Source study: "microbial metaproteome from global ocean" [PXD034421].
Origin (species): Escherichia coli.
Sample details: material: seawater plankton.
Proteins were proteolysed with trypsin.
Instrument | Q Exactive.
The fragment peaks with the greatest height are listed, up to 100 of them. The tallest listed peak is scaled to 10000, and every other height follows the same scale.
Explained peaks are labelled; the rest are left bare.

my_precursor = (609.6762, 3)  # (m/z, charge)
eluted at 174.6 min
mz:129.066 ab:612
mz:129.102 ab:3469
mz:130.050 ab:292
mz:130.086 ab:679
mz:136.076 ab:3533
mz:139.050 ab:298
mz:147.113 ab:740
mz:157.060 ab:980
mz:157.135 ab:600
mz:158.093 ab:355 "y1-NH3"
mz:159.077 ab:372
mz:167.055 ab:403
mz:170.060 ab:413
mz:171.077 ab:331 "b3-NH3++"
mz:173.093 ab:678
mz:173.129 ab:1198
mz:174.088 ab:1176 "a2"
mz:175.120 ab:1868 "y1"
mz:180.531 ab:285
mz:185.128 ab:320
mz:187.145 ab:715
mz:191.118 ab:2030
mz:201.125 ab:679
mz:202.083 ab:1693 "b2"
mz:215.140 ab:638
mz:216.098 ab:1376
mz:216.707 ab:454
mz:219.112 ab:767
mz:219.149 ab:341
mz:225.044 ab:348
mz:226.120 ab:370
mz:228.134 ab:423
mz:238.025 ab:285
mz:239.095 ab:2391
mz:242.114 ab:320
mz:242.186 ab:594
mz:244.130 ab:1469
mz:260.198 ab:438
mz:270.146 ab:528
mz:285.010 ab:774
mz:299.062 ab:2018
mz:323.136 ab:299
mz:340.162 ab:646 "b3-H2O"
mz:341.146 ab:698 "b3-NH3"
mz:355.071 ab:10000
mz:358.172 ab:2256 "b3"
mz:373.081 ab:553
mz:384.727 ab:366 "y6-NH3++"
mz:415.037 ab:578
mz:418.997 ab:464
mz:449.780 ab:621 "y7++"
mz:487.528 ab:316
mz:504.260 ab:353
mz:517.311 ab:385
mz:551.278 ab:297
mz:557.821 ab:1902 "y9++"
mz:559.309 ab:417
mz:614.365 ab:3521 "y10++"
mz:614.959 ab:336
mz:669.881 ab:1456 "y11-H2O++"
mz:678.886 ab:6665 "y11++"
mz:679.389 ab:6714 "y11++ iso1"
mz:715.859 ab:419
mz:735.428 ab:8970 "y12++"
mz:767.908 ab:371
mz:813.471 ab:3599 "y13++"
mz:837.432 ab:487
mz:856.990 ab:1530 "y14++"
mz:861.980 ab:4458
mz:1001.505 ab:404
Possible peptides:
1. NSK(+27.99)IEISELNRVIQR (prob. 90%)
PTMs: formylation on K3 | Elemental formula: C77H135N25O26 | Precursor mass error: +3.1 ppm | Intensity explained: 46% | Bond coverage: 8 of 14 | Protein's organism: Homo sapiens | Residues whose order the peaks leave open: S7-E8, L9-Q14